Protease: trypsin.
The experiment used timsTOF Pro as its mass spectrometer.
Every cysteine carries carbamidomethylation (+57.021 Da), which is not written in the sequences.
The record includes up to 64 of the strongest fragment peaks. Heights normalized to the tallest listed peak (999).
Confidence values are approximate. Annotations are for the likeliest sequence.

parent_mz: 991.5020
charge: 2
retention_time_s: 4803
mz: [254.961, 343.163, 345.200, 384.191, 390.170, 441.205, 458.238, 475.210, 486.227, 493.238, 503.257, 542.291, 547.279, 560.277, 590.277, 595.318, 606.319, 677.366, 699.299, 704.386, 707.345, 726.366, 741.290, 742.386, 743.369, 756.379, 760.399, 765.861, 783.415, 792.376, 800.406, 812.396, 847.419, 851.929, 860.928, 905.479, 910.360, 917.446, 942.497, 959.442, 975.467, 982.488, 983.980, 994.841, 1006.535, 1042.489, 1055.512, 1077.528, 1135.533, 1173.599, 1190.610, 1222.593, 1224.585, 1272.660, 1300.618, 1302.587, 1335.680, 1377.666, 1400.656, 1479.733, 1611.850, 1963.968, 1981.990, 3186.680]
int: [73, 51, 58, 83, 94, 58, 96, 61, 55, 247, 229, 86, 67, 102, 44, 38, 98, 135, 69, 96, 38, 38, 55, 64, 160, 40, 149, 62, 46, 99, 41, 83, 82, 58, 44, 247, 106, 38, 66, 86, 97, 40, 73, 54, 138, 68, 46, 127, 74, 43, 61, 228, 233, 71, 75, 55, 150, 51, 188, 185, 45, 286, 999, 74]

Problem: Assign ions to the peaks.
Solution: 493.238 y4, 606.319 y5 +I, 677.366 y6 +A, 905.479 y8 +LD, 1006.535 y9 +T, 1222.593 y11 +SE, 1335.680 y12 +L, 1479.733 y14 +GS, 860.928 y16²⁺ +QI, 390.170 b3 +FNQ, 503.257 b4 +I, 560.277 b5 +G, 760.399 b7 +SL, 847.419 b8 +S, 1077.528 b10 +ET, 1190.610 b11 +L, 851.929 y16-H2O²⁺, 486.227 b4-NH3, 742.386 b7-H2O, 743.369 b7-NH3, 959.442 b9-NH3, 1173.599 b11-NH3, 982.488 precursor-H2O²⁺, 1981.990 precursor

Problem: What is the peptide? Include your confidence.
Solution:
1. FNQIGSLSETLDAIQM(ox)AK, 0.99

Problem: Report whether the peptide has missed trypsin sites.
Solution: No missed cleavages.

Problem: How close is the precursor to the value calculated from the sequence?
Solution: Calc. m/z 991.4986, error +3.4 ppm.

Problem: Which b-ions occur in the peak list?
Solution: b3, b4, b5, b7, b8, b10 and b11.